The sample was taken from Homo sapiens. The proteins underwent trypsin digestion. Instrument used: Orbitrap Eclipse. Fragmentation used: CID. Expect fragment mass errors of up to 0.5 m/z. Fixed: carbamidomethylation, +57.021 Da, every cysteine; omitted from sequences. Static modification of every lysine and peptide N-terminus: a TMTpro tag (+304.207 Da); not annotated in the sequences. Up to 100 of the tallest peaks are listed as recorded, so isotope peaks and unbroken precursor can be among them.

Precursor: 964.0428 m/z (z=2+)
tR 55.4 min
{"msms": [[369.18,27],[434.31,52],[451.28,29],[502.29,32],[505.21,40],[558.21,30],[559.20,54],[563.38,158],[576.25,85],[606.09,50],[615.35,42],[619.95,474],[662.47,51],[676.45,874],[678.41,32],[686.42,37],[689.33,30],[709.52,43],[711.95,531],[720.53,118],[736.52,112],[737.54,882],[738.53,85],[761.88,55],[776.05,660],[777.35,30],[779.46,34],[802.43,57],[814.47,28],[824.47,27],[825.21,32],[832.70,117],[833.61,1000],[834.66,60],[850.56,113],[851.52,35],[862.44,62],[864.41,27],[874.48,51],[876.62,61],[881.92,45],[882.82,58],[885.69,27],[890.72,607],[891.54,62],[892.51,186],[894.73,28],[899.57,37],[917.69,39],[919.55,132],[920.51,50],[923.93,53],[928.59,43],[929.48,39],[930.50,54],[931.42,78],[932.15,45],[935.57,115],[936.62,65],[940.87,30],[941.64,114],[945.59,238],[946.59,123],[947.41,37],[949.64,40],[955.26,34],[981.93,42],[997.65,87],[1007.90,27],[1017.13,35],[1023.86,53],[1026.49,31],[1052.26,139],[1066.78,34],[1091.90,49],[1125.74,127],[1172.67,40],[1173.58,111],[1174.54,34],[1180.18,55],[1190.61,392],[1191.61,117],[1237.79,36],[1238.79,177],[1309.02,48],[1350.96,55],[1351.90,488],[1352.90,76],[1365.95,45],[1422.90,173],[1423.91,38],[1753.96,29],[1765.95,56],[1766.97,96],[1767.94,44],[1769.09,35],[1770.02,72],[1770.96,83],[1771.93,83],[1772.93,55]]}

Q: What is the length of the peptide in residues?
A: 11 residues.

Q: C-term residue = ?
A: It is glutamate (E).

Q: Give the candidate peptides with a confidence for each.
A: KPYQLIAQDNE
Match confidence: secure

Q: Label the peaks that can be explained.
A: 505.21 y4 | 576.25 y5 | 689.33 y6 | 802.43 y7 | 930.50 y8 | 1190.61 y10 | 737.54 b1 | 997.65 b3 | 1125.74 b4 | 1238.79 b5 | 619.95 b5++ | 1351.90 b6 | 676.45 b6++ | 1422.90 b7 | 711.95 b7++ | 776.05 b8++ | 833.61 b9++ | 890.72 b10++ | 558.21 y5-H2O | 559.20 y5-NH3 | 1172.67 y10-H2O | 1173.58 y10-NH3 | 709.52 a1 | 738.53 b1 M+1 | 1174.54 y10-NH3 M+1 | 1191.61 y10 M+1 | 1352.90 b6 M+1 | 1423.91 b7 M+1

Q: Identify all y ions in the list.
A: y4, y5, y6, y7, y8 and y10.

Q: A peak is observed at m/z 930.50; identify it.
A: What appears at m/z 930.50 is y8, namely the last 8 residues (QLIAQDNE), charge 1+.

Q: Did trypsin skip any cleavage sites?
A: No missed sites.

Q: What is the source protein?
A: Excitatory amino acid transporter 1 (SLC1A3, P43003), residues 521 to 531.